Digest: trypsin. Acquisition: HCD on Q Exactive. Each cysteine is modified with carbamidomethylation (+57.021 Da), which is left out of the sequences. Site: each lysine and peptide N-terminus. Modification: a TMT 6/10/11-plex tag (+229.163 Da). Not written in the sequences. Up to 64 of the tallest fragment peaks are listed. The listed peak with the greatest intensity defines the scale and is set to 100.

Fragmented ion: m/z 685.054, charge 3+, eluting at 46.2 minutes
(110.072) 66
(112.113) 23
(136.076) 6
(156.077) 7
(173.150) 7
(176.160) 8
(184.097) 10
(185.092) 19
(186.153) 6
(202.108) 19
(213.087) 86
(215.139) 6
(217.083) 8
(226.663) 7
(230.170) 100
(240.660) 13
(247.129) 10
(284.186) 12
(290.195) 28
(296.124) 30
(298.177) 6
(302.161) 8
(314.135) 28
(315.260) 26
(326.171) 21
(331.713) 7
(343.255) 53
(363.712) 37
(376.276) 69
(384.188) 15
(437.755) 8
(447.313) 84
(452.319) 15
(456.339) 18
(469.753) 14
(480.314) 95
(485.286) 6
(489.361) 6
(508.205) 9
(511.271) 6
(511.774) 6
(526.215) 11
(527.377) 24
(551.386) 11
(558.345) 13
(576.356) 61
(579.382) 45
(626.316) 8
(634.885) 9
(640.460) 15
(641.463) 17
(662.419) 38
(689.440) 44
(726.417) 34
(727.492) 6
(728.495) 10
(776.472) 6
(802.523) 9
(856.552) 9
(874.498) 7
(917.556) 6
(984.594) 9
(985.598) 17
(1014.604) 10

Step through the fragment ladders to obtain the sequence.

In neutral form, the 3+ precursor at m/z 685.054 has a mass of 2052.140 Da.

y series, read from the C-terminus, beginning at water plus a proton (19.018):
y1 376.276: +357.258 = K(+229.16)
y2 447.313: +71.037 = A
y3 576.356: +129.043 = a gap consistent with E
y4 689.440: +113.084 = L/I
y5 802.523: +113.083 = L/I
y6 917.556: +115.033 = D
y7 1014.604: +97.048 = P
Last y ion to MH+: 1038.54 = an unresolved gap

Take a proton (1.007) as the start and read the b series from the N-terminus:
b1 343.255: +342.248 = L/I with the terminal +229.16
b2 480.314: +137.059 = H
b3 579.382: +99.068 = V
b4 726.417: +147.035 = M(+15.99)

Given the precursor mass, the b ion at 726.417 and the y ion at 1014.604 break bonds that are 313.13 apart: an unresolved gap

Reading, N- to C-terminus: LHVM[+15.9949][313.13 Da]PDLL[129.043 Da]AK (unresolved stretches are given as masses). Mass does not tell L from I, so L stands for either.

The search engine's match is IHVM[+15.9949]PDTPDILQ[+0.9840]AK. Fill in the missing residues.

313.13: PDT, 313.127 by calculation
129.043: Q[+0.9840], 129.043 by calculation
Peptide mass: 2052.133 Da (calculated).

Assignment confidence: 99%
Interpreted peaks:
ion	m/z
y1	376.276
y2	447.313
y3	576.356
y4	689.440
y5	802.523
y6	917.556
y7	1014.604
b1	343.255
b2	480.314
b2^2	240.660
b3	579.382
b3^2	290.195
b4	726.417
b4^2	363.712
b6^2	469.753
b9^2	626.316
y3-H2O	558.345
b4-CH4SO	662.419
b6-CH4SO	874.498
b7-H2O^2	511.271
a1	315.260
a2	452.319
a3	551.386
int. PD-CO	185.092
int. PD	213.087
int. DT	217.083
int. PDT-H2O	296.124
int. PDT	314.135
int. PDI	326.171
int. PDTPD	526.215
imm H	110.072
intact tag	230.170
b7-H2O^2 M+1	511.774